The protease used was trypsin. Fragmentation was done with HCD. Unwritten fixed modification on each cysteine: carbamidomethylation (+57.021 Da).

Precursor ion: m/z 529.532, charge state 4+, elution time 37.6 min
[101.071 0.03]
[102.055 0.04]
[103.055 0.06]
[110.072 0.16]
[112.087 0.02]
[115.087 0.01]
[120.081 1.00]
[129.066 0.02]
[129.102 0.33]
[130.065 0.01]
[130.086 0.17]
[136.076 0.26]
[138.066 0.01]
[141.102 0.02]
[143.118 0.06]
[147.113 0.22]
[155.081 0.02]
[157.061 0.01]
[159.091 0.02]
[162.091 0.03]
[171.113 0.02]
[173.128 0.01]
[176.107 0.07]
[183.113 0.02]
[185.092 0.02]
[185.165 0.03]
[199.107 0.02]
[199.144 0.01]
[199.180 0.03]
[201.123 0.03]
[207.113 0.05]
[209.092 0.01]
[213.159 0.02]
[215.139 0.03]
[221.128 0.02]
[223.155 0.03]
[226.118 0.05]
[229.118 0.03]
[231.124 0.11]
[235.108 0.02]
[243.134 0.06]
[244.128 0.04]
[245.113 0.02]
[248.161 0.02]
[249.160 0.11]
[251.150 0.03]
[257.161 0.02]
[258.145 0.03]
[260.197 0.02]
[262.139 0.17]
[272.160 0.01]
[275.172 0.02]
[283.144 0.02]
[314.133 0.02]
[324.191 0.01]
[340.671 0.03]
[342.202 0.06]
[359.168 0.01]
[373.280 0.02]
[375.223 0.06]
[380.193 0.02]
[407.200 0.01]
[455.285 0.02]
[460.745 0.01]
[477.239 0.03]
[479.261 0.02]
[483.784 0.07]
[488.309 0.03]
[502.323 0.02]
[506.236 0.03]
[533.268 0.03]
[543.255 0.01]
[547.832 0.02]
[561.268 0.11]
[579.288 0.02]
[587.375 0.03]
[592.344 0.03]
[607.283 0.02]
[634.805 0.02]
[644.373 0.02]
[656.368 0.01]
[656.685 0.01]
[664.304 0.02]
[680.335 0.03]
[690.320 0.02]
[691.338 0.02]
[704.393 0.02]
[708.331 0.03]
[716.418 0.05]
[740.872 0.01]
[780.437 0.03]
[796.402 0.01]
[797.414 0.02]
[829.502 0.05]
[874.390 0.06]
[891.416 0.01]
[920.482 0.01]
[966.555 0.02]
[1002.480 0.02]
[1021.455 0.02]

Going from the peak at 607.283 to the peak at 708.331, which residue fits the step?
A gap of 101.048 fits threonine (T), residue mass 101.048.

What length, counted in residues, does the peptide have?
The peptide is 18 residues long.

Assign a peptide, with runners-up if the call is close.
FSDRTTPTDKHIEVLIDK
Posterior probability: 99%

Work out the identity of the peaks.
{"y(1)": 147.113, "y(2)": 262.139, "y(3)": 375.223, "y(4)": 488.309, "y(5)": 587.375, "y(6)": 716.418, "y(7)": 829.502, "y(8)": 966.555, "y(8) 2+": 483.784, "y(9) 2+": 547.832, "y(12) 2+": 704.393, "y(17) 3+": 656.685, "b(2)": 235.108, "b(4)": 506.236, "b(5)": 607.283, "b(6)": 708.331, "b(9)": 1021.455, "y(1)-H2O": 129.102, "y(1)-NH3": 130.086, "y(2)-H2O": 244.128, "y(2)-NH3": 245.113, "b(6)-H2O": 690.320, "b(11)-H2O 2+": 634.805, "a(2)": 207.113, "a(5)": 579.288, "a(6)": 680.335, "int TP-CO": 171.113, "int VL-CO": 185.165, "int TP": 199.107, "int EV-CO": 201.123, "int VL": 213.159, "int IE-CO": 215.139, "int HI-CO": 223.155, "int EV": 229.118, "int IE": 243.134, "int HI": 251.150, "int PTD": 314.133, "int IEV-H2O": 324.191, "int IEV": 342.202, "int SDR": 359.168, "int HIE": 380.193, "int IEVL": 455.285, "int HIEV": 479.261, "imm(E)": 102.055, "imm(H)": 110.072, "imm(R-NH3)": 112.087, "imm(F)": 120.081}

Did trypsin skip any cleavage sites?
No cut occurred after R4 and K10, so the count is 2.

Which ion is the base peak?
What appears at m/z 120.081 is imm(F), namely the immonium ion of phenylalanine.

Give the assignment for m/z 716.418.
m/z 716.418 is labelled y(6), which refers to the last 6 residues (EVLIDK), charge 1+.